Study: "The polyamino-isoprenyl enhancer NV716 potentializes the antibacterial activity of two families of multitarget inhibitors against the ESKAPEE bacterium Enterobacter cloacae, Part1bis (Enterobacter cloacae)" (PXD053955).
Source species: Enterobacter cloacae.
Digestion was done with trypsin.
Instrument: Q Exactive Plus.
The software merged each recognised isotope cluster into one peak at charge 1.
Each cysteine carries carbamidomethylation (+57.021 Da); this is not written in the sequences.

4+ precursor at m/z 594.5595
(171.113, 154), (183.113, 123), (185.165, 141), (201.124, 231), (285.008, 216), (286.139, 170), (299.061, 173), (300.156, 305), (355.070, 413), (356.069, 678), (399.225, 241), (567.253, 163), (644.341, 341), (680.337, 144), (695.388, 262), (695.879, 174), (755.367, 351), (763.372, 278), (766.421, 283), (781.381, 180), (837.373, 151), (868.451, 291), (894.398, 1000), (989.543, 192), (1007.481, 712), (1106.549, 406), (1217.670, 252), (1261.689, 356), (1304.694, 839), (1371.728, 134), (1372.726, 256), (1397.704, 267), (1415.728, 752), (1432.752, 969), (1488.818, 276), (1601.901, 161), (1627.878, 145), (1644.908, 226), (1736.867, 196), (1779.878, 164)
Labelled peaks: none
Top hit: unknown